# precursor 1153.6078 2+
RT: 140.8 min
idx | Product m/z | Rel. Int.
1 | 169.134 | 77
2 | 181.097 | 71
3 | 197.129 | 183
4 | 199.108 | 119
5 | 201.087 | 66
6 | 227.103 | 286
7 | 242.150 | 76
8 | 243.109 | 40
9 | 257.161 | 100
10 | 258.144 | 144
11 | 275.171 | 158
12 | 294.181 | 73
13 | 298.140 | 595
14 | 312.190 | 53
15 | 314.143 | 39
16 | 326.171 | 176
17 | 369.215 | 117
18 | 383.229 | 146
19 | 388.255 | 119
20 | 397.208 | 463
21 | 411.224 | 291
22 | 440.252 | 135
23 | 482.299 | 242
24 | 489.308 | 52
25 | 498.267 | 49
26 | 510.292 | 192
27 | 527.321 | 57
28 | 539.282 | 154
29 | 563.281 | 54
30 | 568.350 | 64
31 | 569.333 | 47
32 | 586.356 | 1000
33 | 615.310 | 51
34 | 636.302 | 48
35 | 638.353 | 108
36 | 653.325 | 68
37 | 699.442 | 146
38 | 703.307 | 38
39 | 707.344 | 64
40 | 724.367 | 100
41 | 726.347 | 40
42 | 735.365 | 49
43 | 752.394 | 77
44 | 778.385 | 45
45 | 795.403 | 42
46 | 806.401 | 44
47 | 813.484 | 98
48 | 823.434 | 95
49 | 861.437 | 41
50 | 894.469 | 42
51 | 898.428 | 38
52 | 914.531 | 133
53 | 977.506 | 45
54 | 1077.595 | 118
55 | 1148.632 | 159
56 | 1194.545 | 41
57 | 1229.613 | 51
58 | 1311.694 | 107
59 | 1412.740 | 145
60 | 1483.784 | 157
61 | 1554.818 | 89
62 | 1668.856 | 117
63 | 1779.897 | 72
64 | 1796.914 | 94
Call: VPEAIQNAATYAYTNLPTIQK
Confidence: 0.99
PTMs: none
Calculated monoisotopic mass: 2305.1954 Da
Share of listed intensity explained: 89%
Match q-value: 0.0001
From protein: Intramembrane protease 2 (imp-2, P49049)
Position in protein: 146-166
Species: Caenorhabditis elegans
Neutral mass: 2305.201 Da
Peak assignments:
| m/z | ion |
|---|---|
| 169.13 | a2 |
| 181.10 | PT-18 internal |
| 197.13 | b2 |
| 199.11 | PT internal |
| 201.09 | EA internal |
| 227.10 | PE internal |
| 242.15 | IQ internal |
| 243.11 | QN internal |
| 257.16 | y2-18 |
| 258.14 | y2-17 |
| 275.17 | y2 |
| 294.18 | LPT-18 internal |
| 298.14 | PEA internal |
| 312.19 | LPT internal |
| 326.17 | b3 |
| 369.22 | a4 |
| 388.26 | y3 |
| 397.21 | b4 |
| 411.22 | PEAI internal |
| 440.25 | PTIQ internal |
| 482.30 | a5 |
| 489.31 | y4 |
| 510.29 | b5 |
| 539.28 | PEAIQ internal |
| 568.35 | y5-18 |
| 569.33 | y5-17 |
| 586.36 | y5 |
| 638.35 | b6 |
| 653.33 | PEAIQN internal |
| 699.44 | y6 |
| 735.37 | b7-17 |
| 752.39 | b7 |
| 806.40 | b8-17 |
| 813.48 | y7 |
| 823.43 | b8 |
| 894.47 | b9 |
| 914.53 | y8 |
| 977.51 | b10-18 |
| 1077.60 | y9 |
| 1148.63 | y10 |
| 1229.61 | b12 |
| 1311.69 | y11 |
| 1412.74 | y12 |
| 1483.78 | y13 |
| 1554.82 | y14 |
| 1668.86 | y15 |
| 1779.90 | y16-17 |
| 1796.91 | y16 |

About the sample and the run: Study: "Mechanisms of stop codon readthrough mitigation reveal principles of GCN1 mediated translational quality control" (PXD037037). Organisms in this study: Caenorhabditis elegans and Homo sapiens. enzyme=trypsin. Instrument: Q Exactive HF, HCD.